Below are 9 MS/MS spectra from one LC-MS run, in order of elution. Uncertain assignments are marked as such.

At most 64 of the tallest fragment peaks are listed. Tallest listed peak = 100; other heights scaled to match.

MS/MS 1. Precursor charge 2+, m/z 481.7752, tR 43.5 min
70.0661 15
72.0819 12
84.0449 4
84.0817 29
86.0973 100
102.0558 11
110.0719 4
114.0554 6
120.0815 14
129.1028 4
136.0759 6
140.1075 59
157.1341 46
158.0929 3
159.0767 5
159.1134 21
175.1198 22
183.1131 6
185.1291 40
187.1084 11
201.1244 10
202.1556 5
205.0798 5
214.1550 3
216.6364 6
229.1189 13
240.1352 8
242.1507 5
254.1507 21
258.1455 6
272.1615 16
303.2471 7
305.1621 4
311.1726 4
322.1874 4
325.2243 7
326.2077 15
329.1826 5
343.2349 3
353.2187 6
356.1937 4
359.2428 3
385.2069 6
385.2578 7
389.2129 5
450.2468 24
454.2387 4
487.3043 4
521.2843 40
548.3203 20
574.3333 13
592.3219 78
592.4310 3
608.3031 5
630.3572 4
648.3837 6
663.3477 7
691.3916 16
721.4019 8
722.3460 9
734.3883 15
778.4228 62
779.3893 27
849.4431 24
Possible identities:
* K[+56.0262]SGFVNVR - 0.80
* [+56.0262]-KSGFVNVR - 0.10
The site of the modification is ambiguous.
Fragment annotation, assuming the first: 778.4228 -> y7 | 157.1341 -> a1 | 175.1198 -> y1 | 254.1507 -> b2-H2O | 272.1615 -> b2 | 691.3916 -> y6 | 120.0815 -> F immonium | 72.0819 -> V immonium | 329.1826 -> b3 | 311.1726 -> b3-H2O | 487.3043 -> y4 | 158.0929 -> y1-NH3

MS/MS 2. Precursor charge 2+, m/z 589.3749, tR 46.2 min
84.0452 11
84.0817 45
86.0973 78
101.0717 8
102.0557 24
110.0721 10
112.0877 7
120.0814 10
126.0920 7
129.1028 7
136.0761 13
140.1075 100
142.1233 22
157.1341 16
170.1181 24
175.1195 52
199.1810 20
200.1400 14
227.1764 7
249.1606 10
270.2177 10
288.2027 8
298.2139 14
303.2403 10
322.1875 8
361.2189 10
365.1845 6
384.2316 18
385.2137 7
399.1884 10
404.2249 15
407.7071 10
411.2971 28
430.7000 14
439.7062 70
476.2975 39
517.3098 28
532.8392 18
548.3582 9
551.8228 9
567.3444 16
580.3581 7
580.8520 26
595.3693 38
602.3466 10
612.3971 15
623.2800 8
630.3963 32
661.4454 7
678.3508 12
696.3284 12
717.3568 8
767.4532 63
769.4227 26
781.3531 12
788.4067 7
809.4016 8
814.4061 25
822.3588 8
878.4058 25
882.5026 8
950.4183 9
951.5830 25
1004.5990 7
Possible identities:
* ILK[+56.0262]HILTQR - 0.90
Fragment annotation: 86.0973 -> L/I immonium | 767.4532 -> y6 | 175.1195 -> y1 | 476.2975 -> y7++ | 630.3963 -> y5 | 517.3098 -> y4 | 411.2971 -> b3 | 580.8520 -> precursor-NH3++ | 951.5830 -> y7 | 199.1810 -> a2 | 384.2316 -> y6++ | 532.8392 -> y8++ | 404.2249 -> y3 | 84.0452 -> Q-NH3 immonium | 110.0721 -> H immonium | 548.3582 -> b4 | 101.0717 -> Q immonium | 112.0877 -> R-NH3 immonium | 661.4454 -> b5 | 227.1764 -> b2

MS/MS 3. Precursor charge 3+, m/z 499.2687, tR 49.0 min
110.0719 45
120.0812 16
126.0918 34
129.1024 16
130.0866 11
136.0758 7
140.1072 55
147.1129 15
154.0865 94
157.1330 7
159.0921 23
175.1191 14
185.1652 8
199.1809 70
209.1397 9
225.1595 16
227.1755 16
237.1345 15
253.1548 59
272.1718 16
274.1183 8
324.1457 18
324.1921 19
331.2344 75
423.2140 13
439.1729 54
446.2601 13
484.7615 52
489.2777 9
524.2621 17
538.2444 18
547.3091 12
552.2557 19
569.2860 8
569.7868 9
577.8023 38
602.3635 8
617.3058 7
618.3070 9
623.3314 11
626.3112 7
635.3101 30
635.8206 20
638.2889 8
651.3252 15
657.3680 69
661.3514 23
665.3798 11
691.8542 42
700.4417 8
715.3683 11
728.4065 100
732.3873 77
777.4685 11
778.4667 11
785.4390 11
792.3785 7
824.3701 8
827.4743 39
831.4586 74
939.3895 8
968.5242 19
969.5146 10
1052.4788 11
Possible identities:
* ILDWHVANTDK[+56.0262]K - 0.90
Fragment annotation: 732.3873 -> y6 | 331.2344 -> y2 | 831.4586 -> y7 | 199.1809 -> a2 | 439.1729 -> DWH internal | 484.7615 -> y8++ | 110.0719 -> H immonium | 691.8542 -> y11++ | 577.8023 -> y9++ | 635.3101 -> y10++ | 661.3514 -> y5 | 159.0921 -> W immonium | 968.5242 -> y8 | 324.1921 -> b3-H2O | 552.2557 -> LDWH internal | 538.2444 -> DWHV internal | 324.1457 -> WH internal | 129.1024 -> y1-H2O | 227.1755 -> b2 | 147.1129 -> y1 | 237.1345 -> HV internal | 446.2601 -> y3 | 423.2140 -> WHV internal | 547.3091 -> y4 | 130.0866 -> y1-NH3 | 715.3683 -> y6-NH3 | 569.7868 -> y9-NH3++ isotope | 209.1397 -> HV-CO internal | 569.2860 -> y9-NH3++ | 626.3112 -> y10-H2O++

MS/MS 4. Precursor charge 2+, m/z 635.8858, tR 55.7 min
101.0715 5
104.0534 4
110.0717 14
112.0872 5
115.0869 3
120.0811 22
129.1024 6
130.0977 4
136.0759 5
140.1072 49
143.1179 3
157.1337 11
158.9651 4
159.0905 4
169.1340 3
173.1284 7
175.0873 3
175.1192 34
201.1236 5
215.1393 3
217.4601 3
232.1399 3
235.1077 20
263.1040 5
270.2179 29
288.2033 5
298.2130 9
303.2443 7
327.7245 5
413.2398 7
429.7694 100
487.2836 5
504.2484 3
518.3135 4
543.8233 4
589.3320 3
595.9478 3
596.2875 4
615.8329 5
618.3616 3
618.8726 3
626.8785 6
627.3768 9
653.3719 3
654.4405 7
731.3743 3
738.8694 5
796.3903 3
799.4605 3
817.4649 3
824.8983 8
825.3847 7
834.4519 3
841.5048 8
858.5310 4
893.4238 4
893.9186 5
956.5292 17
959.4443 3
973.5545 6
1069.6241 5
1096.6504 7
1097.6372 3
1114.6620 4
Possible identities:
* K[+56.0262]LDGFPLLRR - 0.85
Fragment annotation: 429.7694 -> y7++ | 175.1192 -> y1 | 270.2179 -> a2 | 120.0811 -> F immonium | 956.5292 -> y8-NH3 | 157.1337 -> a1 | 298.2130 -> b2 | 627.3768 -> precursor-NH3++ | 841.5048 -> y7-NH3 | 1096.6504 -> b9 | 654.4405 -> y5 | 413.2398 -> b3 | 626.8785 -> precursor-H2O++ | 973.5545 -> y8 | 327.7245 -> y5++ | 112.0872 -> R-NH3 immonium | 1069.6241 -> y9-NH3 | 487.2836 -> y8++ | 858.5310 -> y7 | 543.8233 -> y9++

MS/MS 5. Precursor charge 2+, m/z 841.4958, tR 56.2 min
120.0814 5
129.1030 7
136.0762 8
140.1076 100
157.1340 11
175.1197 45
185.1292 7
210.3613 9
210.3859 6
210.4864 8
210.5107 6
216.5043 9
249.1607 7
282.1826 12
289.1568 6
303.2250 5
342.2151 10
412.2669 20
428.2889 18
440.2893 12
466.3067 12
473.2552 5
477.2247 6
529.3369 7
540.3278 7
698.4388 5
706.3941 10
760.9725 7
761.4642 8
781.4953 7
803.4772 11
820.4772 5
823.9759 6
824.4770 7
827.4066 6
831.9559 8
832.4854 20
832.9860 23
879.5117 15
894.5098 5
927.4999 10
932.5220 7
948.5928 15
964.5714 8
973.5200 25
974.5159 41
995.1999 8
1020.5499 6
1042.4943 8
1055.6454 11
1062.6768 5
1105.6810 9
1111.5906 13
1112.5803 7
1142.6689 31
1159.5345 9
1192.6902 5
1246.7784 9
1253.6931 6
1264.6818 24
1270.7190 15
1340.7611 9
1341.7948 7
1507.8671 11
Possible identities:
* LAARQPIELLSMK[+56.0262]R - 0.90
Fragment annotation: 175.1197 -> y1 | 1142.6689 -> y9 | 832.9860 -> precursor-NH3++ | 412.2669 -> b4 | 832.4854 -> precursor-H2O++ | 879.5117 -> b8 | 1270.7190 -> y10 | 157.1340 -> a2 | 803.4772 -> y6 | 1507.8671 -> b13 | 342.2151 -> y2-NH3 | 1105.6810 -> b10 | 540.3278 -> b5 | 185.1292 -> b2 | 932.5220 -> y7 | 1253.6931 -> y10-NH3 | 473.2552 -> y3-NH3 | 1192.6902 -> b11

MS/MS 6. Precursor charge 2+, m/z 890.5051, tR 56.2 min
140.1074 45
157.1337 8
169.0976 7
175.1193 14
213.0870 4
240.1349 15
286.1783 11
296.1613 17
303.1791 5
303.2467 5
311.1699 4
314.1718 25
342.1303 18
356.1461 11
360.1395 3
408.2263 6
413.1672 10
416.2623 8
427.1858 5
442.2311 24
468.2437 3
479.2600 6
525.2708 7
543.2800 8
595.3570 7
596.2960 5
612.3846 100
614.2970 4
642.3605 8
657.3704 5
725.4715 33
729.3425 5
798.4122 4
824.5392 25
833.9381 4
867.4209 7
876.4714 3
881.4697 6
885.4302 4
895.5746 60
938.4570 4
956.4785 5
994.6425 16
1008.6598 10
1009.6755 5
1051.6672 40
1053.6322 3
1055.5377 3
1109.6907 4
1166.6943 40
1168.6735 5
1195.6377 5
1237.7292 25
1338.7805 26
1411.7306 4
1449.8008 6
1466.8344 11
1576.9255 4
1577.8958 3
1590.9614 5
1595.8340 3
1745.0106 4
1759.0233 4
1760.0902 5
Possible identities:
* K[+56.0262]EQTADGVAVIPVLQR - 0.85
Fragment annotation: 612.3846 -> y5 | 895.5746 -> y8 | 1051.6672 -> y10 | 1166.6943 -> y11 | 725.4715 -> y6 | 1338.7805 -> y13 | 314.1718 -> b2 | 1237.7292 -> y12 | 824.5392 -> y7 | 442.2311 -> b3 | 296.1613 -> b2-H2O | 994.6425 -> y9 | 175.1193 -> y1 | 286.1783 -> a2 | 1466.8344 -> y14 | 416.2623 -> y3 | 543.2800 -> b4 | 157.1337 -> a1 | 867.4209 -> b8-H2O | 595.3570 -> y5-NH3 | 525.2708 -> b4-H2O | 1449.8008 -> y14-NH3 | 956.4785 -> b9 | 303.1791 -> y2 | 729.3425 -> b6 | 938.4570 -> b9-H2O | 885.4302 -> b8 | 1055.5377 -> b10

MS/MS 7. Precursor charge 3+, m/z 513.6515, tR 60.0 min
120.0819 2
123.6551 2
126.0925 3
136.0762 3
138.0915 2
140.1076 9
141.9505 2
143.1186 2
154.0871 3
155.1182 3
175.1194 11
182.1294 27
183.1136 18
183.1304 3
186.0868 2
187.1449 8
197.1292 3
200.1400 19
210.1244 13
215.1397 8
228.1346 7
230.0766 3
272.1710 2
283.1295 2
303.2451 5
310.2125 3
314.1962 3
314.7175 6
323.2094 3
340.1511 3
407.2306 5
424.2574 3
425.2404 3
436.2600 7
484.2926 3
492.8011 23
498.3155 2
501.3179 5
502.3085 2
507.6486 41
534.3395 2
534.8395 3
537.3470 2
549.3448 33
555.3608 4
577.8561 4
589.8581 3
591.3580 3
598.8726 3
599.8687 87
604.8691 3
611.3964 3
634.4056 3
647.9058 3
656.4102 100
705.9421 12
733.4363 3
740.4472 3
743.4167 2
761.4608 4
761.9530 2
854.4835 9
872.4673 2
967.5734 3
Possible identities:
* QVITLLNELK[+56.0262]RR - 0.90
Fragment annotation: 656.4102 -> y10++ | 599.8687 -> y9++ | 507.6486 -> precursor-H2O+++ | 549.3448 -> y8++ | 492.8011 -> y7++ | 200.1400 -> a2 | 210.1244 -> b2-H2O | 705.9421 -> y11++ | 175.1194 -> y1 | 854.4835 -> y6-NH3 | 215.1397 -> IT internal | 187.1449 -> IT-CO internal | 228.1346 -> b2 | 436.2600 -> y6++ | 314.7175 -> y4++ | 611.3964 -> y4-NH3 | 591.3580 -> y9-NH3++ | 424.2574 -> b4-H2O | 323.2094 -> b3-H2O | 740.4472 -> y5-NH3 | 967.5734 -> y7-NH3 | 484.2926 -> y7-NH3++ | 425.2404 -> b4-NH3 | 314.1962 -> y2-NH3 | 604.8691 -> b10++ | 197.1292 -> IT-H2O internal | 498.3155 -> y3-NH3

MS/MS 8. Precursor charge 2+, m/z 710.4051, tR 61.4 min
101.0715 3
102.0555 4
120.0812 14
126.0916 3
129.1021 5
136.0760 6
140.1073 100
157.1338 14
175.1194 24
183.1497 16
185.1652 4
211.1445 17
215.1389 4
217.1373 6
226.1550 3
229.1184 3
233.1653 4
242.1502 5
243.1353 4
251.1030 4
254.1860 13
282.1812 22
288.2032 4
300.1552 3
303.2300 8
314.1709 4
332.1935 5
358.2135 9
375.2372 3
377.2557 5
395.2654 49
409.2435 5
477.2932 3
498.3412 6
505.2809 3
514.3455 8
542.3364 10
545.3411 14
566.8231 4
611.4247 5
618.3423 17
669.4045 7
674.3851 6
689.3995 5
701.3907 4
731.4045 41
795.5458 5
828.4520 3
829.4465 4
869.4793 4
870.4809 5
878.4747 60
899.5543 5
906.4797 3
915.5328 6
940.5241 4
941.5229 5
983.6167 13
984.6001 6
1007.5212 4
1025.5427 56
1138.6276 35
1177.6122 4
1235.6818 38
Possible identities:
* K[+56.0262]PLFFGEGTVLR - 0.90
Fragment annotation: 878.4747 -> y8 | 1025.5427 -> y9 | 395.2654 -> b3 | 731.4045 -> y7 | 1235.6818 -> y11 | 1138.6276 -> y10 | 175.1194 -> y1 | 282.1812 -> b2 | 211.1445 -> PL internal | 618.3423 -> y11++ | 183.1497 -> PL-CO internal | 545.3411 -> y5 | 120.0812 -> F immonium | 157.1338 -> a1 | 254.1860 -> a2 | 542.3364 -> b4 | 358.2135 -> PLF internal | 674.3851 -> y6 | 377.2557 -> b3-H2O | 689.3995 -> b5 | 288.2032 -> y2 | 102.0555 -> E immonium | 505.2809 -> PLFF internal

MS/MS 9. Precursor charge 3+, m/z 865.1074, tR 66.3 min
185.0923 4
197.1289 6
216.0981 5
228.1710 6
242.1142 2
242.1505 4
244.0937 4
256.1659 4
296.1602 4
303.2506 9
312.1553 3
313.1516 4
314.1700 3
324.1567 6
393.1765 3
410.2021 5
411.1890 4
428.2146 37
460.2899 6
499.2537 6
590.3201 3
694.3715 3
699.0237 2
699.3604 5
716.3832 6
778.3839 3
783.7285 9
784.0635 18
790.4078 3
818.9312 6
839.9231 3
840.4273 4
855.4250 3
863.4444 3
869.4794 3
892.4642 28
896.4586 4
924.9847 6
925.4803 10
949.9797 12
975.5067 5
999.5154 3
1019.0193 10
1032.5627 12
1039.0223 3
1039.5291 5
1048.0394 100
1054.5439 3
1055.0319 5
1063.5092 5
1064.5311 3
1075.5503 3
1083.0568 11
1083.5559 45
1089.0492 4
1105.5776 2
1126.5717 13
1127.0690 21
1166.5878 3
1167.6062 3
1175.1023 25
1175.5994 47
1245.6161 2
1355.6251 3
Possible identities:
* NEK[+56.0262]APVDFGYVGIDSILEQMRR - 0.40
Fragment annotation: 1048.0394 -> y18++ | 1083.5559 -> y19++ | 428.2146 -> b3 | 892.4642 -> y15++ | 1032.5627 -> y8 | 949.9797 -> y16++ | 197.1289 -> PV internal | 499.2537 -> b4 | 818.9312 -> y14++ | 228.1710 -> K[+56.0262]A-CO internal | 410.2021 -> b3-H2O | 216.0981 -> a2 | 1039.5291 -> y18-NH3++ | 296.1602 -> EK[+56.0262]-H2O internal | 411.1890 -> b3-NH3 | 256.1659 -> K[+56.0262]A internal | 244.0937 -> b2 | 312.1553 -> PVD internal | 999.5154 -> y17++ | 1039.0223 -> y18-H2O++ | 590.3201 -> y4 | 314.1700 -> EK[+56.0262] internal

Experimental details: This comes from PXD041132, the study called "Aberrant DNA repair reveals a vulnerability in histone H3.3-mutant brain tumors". Sample origin: Homo sapiens. The study asks how pediatric glioma histone H3.3 mutations (K27M, G34R, G34V) affect histone modifications alongside aberrant DNA repair. U2OS cells expressing SNAP-tagged wild-type or mutant H3.3 were extracted, and histone bands were profiled for post-translational modifications by label-free LC-MS/MS, with solvent blanks included. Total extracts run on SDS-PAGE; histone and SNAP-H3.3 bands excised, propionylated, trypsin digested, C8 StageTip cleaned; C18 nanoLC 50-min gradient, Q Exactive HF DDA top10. Conditions of this sample: strain: U2OS; material: cells (histone gel bands from total extract). enzyme=trypsin. For these measurements the instrument was Q Exactive HF and fragmentation was done by HCD.